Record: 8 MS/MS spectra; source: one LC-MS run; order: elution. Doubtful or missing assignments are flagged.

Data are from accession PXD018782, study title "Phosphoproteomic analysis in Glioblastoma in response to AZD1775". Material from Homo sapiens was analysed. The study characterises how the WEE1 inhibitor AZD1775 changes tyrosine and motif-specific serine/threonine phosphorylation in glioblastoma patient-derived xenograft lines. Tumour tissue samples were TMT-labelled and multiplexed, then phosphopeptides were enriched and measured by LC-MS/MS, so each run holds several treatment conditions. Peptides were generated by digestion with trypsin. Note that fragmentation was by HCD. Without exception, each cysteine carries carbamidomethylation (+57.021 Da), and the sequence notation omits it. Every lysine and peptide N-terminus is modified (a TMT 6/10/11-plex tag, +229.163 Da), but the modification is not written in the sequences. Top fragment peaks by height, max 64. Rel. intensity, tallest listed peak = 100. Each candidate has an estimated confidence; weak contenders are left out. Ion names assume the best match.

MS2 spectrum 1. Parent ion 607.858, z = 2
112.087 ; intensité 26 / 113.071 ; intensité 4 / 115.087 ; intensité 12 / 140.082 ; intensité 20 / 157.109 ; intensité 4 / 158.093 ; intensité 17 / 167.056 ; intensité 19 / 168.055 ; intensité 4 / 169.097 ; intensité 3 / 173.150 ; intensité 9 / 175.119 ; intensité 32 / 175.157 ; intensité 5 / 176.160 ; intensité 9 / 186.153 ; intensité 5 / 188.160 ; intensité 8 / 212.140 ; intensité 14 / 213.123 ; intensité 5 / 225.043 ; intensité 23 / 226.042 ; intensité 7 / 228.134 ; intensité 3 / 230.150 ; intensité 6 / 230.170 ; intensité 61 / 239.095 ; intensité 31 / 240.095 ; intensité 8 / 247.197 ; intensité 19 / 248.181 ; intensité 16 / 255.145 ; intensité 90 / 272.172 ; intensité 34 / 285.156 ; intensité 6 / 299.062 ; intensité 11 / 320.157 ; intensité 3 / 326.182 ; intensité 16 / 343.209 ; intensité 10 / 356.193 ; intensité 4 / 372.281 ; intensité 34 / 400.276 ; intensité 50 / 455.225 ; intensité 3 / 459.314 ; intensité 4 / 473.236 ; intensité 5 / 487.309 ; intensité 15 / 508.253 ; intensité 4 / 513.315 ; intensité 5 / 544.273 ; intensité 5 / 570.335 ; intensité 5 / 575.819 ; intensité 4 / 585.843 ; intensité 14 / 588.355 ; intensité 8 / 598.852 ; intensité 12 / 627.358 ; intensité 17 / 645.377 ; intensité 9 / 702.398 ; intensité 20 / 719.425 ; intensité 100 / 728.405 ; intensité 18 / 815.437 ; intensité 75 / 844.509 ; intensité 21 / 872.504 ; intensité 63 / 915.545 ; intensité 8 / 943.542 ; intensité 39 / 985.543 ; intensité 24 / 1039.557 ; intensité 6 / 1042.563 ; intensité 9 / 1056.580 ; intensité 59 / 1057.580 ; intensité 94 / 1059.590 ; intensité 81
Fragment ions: none
Interpretation: none found

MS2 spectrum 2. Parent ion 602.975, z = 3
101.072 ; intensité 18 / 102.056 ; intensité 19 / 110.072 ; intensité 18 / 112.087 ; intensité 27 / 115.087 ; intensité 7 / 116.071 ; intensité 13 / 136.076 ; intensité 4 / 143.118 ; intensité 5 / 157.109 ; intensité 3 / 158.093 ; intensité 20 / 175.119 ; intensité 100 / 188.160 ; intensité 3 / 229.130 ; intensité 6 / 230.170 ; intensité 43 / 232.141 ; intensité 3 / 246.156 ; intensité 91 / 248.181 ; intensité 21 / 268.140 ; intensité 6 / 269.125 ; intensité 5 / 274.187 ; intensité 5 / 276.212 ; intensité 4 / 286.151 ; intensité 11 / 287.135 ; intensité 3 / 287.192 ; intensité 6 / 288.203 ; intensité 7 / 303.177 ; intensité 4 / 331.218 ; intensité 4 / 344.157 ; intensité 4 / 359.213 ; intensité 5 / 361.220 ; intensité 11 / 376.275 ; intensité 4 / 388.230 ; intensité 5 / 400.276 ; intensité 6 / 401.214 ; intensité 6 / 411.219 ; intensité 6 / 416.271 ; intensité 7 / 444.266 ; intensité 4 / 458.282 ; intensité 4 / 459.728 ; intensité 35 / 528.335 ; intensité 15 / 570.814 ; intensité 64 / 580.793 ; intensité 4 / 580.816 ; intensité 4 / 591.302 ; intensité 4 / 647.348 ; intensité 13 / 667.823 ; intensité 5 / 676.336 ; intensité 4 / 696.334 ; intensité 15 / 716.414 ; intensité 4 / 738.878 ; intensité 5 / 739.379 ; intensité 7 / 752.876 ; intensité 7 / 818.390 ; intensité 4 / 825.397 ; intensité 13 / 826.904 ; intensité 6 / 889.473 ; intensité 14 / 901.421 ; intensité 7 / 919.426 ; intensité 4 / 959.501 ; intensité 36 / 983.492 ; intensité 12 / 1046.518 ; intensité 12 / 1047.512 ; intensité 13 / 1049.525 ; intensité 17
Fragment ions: 175.119 (y1 +R), 303.177 (y2 +Q), 647.348 (y6), 889.473 (y8 +LE), 459.728 (b7 2+), 580.793 (b9 2+ +LE), 667.823 (b11 2+ +SS), 696.334 (b12 2+ +G), 752.876 (b13 2+ +L), 157.109 (y1-H2O), 158.093 (y1-NH3), 286.151 (y2-NH3), 901.421 (b7-NH3), 101.072 (imm Q), 102.056 (imm E), 112.087 (imm R-NH3), 230.170 (intact tag)
Interpretation: SSGGREDLESSGLQR (0.70)

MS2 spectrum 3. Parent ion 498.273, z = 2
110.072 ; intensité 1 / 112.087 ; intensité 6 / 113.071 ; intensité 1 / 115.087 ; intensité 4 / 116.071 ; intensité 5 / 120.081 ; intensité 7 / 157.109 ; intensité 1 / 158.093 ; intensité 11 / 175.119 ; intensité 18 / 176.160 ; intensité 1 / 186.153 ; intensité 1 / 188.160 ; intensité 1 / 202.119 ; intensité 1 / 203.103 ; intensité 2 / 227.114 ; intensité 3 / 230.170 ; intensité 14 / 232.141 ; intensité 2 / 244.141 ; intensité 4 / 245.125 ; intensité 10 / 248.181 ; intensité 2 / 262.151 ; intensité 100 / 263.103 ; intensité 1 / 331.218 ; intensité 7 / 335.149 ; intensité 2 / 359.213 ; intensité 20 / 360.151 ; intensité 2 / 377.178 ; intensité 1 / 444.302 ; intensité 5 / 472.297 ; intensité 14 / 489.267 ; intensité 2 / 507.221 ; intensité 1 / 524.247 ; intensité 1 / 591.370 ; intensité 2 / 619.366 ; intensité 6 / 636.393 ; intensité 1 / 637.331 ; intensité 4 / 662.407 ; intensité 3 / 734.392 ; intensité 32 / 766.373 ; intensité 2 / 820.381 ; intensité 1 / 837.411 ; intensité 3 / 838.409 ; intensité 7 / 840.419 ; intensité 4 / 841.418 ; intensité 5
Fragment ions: none
Interpretation: unidentified

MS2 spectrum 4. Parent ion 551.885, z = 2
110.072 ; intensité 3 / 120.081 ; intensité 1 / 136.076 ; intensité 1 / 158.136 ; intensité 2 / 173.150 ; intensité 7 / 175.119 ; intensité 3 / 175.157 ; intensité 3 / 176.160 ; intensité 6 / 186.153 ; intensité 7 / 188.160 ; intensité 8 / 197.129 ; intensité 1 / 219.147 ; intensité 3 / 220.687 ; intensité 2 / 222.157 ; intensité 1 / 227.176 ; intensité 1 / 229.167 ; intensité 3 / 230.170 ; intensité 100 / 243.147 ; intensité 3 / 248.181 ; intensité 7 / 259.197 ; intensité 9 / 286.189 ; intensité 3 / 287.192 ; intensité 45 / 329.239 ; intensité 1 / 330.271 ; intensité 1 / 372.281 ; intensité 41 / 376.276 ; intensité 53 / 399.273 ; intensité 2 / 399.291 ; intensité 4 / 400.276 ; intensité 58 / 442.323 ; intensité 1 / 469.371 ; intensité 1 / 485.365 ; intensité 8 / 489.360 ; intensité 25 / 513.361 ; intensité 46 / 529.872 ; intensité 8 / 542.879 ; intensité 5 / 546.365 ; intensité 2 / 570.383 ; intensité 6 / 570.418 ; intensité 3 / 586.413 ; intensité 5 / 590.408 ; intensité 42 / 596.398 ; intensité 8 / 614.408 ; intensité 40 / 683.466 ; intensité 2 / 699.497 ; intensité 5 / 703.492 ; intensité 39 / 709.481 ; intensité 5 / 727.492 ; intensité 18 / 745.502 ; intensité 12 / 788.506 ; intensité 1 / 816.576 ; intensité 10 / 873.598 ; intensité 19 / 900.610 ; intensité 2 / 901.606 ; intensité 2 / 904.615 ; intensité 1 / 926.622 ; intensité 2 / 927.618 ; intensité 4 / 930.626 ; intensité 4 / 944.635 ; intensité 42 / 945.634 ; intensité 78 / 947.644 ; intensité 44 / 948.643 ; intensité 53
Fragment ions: none
Interpretation: no confident match

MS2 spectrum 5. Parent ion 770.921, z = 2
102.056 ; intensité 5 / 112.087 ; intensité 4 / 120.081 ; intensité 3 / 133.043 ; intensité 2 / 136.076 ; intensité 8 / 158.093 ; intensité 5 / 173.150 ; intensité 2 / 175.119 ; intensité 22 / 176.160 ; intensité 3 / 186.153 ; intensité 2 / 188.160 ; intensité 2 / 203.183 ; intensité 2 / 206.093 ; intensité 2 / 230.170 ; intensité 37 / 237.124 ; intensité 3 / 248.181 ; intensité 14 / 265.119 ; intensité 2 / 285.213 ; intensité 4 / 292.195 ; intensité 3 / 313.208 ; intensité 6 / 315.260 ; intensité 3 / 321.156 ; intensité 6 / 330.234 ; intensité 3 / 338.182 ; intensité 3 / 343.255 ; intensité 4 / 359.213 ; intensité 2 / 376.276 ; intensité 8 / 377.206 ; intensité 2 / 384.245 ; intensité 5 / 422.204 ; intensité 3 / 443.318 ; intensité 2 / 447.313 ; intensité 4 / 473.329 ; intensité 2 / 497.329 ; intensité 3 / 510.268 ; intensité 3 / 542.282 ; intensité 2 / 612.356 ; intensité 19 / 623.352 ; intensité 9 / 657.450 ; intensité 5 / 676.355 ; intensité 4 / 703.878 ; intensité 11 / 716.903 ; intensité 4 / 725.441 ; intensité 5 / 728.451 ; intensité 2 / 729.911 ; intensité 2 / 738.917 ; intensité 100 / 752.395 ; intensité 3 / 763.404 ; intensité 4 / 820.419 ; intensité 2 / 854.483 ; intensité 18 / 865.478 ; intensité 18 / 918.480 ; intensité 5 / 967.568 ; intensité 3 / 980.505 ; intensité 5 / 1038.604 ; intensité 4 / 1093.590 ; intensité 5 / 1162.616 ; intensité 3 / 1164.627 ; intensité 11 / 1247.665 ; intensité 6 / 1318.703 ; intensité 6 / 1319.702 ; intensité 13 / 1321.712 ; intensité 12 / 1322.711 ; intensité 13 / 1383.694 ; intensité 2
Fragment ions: 175.119 (y1 +R), 338.182 (y2 +Y), 510.268 (y4 +AT), 623.352 (y5 +I), 752.395 (y6 +E), 865.478 (y7 +I), 980.505 (y8 +D), 1093.590 (y9 +L), 1164.627 (y10 +A), 377.206 (b1 +M[Oxidation]), 676.355 (b4 +ALD), 918.480 (b6 +IE), 158.093 (y1-NH3), 321.156 (y2-NH3), 422.204 (y3-NH3), 384.245 (b2-CH4SO), 497.329 (b3-CH4SO), 612.356 (b4-CH4SO), 725.441 (b5-CH4SO), 854.483 (b6-CH4SO), 967.568 (b7-CH4SO), 1038.604 (b8-CH4SO), 738.917 (p-CH4SO 2+), 102.056 (imm E), 112.087 (imm R-NH3), 136.076 (imm Y), 230.170 (intact tag)
Interpretation: M[Oxidation]ALDIEIATYR (0.99)
Modifications: oxidation on M1
Chemical formula: C65[13C]4H114N15[15N]O21S
Theoretical neutral mass: 1539.8170 Da
Residues whose order the peaks leave open: A8-T9

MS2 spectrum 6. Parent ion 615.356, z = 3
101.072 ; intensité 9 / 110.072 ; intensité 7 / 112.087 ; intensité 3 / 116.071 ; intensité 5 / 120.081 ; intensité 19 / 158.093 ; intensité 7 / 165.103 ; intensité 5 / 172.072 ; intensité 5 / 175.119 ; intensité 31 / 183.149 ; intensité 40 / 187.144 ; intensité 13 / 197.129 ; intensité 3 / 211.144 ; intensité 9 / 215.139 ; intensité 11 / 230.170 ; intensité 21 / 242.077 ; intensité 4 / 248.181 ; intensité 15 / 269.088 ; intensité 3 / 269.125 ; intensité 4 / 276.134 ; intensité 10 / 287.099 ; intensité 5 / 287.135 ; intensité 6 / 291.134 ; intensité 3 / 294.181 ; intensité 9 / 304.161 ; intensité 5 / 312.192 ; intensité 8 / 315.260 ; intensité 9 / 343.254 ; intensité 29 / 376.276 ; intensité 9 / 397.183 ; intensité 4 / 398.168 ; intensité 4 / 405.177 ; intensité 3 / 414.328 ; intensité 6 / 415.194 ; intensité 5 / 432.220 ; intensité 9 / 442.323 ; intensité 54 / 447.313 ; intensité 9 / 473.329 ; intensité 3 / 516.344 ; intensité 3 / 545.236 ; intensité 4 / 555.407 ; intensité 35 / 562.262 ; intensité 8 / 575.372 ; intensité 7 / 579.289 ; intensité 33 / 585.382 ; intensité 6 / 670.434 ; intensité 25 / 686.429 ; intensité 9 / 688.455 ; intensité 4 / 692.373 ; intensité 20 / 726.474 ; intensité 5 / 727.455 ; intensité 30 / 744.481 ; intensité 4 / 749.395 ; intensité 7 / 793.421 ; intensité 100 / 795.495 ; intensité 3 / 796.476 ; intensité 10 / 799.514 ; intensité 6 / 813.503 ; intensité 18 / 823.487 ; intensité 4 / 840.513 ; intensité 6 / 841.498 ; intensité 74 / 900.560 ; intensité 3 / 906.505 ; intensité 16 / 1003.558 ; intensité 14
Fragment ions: none
Interpretation: no reliable match
Several fragments fit a peptide of similar m/z: LVINGNPITIFQER [z=3] - 175.119 (y1), 304.161 (y2), 432.220 (y3), 442.323 (b2), 555.407 (b3), 579.289 (y4), 692.373 (y5), 726.474 (b5), 793.421 (y6), 840.513 (b6), 906.505 (y7), 1003.558 (y8)

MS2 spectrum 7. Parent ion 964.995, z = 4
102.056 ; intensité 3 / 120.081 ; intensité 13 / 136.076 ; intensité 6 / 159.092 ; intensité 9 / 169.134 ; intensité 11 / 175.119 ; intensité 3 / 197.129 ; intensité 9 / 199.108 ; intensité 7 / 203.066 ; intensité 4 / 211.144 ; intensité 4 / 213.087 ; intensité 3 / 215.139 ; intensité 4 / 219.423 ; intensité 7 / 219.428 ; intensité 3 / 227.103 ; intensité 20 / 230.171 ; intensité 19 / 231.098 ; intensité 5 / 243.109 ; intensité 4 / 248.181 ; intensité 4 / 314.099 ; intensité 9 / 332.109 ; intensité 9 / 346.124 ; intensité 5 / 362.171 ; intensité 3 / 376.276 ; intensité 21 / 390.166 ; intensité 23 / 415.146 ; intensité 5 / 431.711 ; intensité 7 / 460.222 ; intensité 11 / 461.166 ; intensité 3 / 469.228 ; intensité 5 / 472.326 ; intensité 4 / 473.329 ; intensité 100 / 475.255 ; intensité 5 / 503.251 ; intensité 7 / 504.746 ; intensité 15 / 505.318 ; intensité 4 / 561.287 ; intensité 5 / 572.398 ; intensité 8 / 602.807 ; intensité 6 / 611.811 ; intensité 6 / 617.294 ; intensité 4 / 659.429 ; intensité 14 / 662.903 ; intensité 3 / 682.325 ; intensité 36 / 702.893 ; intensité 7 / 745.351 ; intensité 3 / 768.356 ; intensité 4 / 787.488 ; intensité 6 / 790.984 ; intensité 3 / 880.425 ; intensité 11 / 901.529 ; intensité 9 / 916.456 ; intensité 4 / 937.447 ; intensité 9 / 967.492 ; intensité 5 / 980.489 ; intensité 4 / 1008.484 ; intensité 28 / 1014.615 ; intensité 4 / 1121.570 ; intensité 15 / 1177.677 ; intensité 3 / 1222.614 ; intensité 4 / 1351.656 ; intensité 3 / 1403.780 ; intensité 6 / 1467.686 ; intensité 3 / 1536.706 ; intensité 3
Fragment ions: 376.276 (y1 +K), 473.329 (y2 +P), 572.398 (y3 +V), 659.429 (y4 +S), 787.488 (y5 +Q), 901.529 (y6 +N), 1014.615 (y7 +I), 1177.677 (y8 +Y), 1403.780 (y10 +PE), 682.325 (b4), 880.425 (b6 +PT), 937.447 (b7 +G), 1008.484 (b8 +A), 1121.570 (b9 +L), 1222.614 (b10 +T), 1351.656 (b11 +E), 980.489 (a8), 169.134 (PV-CO internal), 197.129 (PV internal), 199.108 (PT internal), 203.066 (SD internal), 211.144 (LP internal), 213.087 (DP internal), 215.139 (LT internal), 227.103 (PE internal), 231.098 (TE internal), 243.109 (NQ internal), 314.099 (EDS-H2O internal), 332.109 (EDS internal), 346.124 (TED internal), 390.166 (PEY internal), 503.251 (PEYI internal), 617.294 (PEYIN internal), 745.351 (PEYINQ internal), 102.056 (imm E), 120.081 (imm F), 136.076 (imm Y), 230.171 (intact tag)
Interpretation: YSSDPTGALTEDSIDDTFLPVPEYINQSVPK (0.99)
Modifications: only the fixed ones
Chemical formula: C167[13C]8H268N36[15N]2O59
Theoretical neutral mass: 3855.9348 Da
Protein: Epidermal growth factor receptor (EGFR, P00533)
Protein positions: 1069-1099
Residues whose order the peaks leave open: Y1-D4, P5-T6, D12-V21, P22-E23

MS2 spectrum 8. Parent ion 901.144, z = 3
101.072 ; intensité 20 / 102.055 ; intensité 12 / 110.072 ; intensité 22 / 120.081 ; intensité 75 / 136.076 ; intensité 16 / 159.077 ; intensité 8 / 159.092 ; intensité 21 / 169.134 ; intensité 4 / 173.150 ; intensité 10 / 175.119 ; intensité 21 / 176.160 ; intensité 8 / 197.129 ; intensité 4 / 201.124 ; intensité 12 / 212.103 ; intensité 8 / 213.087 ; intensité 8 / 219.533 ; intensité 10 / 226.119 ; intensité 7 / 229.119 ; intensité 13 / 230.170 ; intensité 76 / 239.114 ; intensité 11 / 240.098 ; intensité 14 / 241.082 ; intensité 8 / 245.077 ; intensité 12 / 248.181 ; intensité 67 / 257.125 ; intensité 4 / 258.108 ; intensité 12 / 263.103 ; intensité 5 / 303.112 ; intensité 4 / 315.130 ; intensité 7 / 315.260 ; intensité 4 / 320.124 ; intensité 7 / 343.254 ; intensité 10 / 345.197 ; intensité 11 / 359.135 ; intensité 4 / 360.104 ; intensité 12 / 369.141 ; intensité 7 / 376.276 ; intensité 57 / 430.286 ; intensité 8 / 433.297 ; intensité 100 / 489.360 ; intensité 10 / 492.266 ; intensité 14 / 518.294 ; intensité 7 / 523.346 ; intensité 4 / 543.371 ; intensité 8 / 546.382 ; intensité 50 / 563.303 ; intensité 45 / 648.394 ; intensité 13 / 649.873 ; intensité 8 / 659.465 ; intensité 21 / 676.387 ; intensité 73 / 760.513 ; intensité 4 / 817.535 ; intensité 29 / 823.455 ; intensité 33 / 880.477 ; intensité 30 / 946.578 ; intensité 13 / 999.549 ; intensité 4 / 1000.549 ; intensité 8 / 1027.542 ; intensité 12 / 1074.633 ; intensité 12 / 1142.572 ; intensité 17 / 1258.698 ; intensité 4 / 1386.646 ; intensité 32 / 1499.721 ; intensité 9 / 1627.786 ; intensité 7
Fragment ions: 376.276 (y1 +K), 433.297 (y2 +G), 546.382 (y3 +L), 659.465 (y4 +L), 760.513 (y5 +T), 817.535 (y6 +G), 946.578 (y7 +E), 1074.633 (y8 +Q), 345.197 (b1 +D), 492.266 (b2 +F), 563.303 (b3 +A), 676.387 (b4 +I), 823.455 (b5 +F), 880.477 (b6 +G), 1027.542 (b7 +F), 1142.572 (b8 +D), 1386.646 (b10 +ED), 1499.721 (b11 +L), 1627.786 (b12 +Q), 649.873 (y10-NH3 2+), 648.394 (a4), 999.549 (a7), 159.077 (GT internal), 201.124 (DL-CO internal), 229.119 (DL internal), 240.098 (QE-H2O internal), 245.077 (DE internal), 257.125 (QQ internal), 258.108 (QE internal), 263.103 (FD internal), 315.130 (QEG internal), 320.124 (GFD internal), 360.104 (DED internal), 101.072 (imm Q), 102.055 (imm E), 120.081 (imm F), 230.170 (intact tag)
Interpretation: DFAIFGFDEDLQQEGTLLGK (0.99)
Modifications: only the fixed ones
Chemical formula: C118[13C]8H191N25[15N]2O38
Theoretical neutral mass: 2700.4052 Da
Protein: SUN domain-containing protein 2 (SUN2, Q9UH99)
Protein positions: 645-664
Residues whose order the peaks leave open: E9-D10